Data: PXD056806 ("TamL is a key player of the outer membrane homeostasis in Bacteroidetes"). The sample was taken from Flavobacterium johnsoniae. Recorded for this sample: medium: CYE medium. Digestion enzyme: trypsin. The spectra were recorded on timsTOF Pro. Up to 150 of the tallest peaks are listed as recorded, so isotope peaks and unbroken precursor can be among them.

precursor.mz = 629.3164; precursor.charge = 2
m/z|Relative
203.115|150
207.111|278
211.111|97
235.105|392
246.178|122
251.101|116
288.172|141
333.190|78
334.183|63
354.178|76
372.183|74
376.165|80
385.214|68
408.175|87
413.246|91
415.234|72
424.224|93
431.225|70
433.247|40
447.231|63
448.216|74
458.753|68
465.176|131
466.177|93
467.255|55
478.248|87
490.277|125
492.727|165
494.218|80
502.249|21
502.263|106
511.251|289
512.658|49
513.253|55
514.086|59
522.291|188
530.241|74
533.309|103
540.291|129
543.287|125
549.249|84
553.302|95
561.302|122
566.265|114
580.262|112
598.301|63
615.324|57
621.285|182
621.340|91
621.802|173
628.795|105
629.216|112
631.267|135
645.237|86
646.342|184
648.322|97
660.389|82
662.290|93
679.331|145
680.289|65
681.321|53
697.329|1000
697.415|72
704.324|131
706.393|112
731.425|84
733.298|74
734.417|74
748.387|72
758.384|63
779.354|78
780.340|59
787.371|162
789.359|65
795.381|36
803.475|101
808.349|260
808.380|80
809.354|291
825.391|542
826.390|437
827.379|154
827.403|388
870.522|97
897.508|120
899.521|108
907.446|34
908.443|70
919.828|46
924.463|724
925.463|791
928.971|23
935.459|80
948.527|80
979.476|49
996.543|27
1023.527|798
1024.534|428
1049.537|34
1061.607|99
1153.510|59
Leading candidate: SFVVQWSNYK [very strong]
Mods: none
Elemental formula: C60H84N14O16
Monoisotopic mass: 1256.6190 Da
Error: -0.6 ppm
Bonds covered: 6 of 9
Protein: Secretion system C-terminal sorting domain-containing protein (Fjoh_2150, A5FHZ4)
Position in protein: 167-176
Neutral mass: 1256.618 Da
Fragment matches: 424.22 is y3, 511.25 is y4, 697.33 is y5, 825.39 is y6, 924.46 is y7, 1023.53 is y8, 235.11 is b2, 334.18 is b3, 433.25 is b4, 561.30 is b5, 494.22 is y4-NH3, 679.33 is y5-H2O, 808.35 is y6-NH3, 907.45 is y7-NH3, 415.23 is b4-H2O, 543.29 is b5-H2O, 207.11 is a2, 533.31 is a5, 826.39 is y6 isotope, 925.46 is y7 isotope, 1024.53 is y8 isotope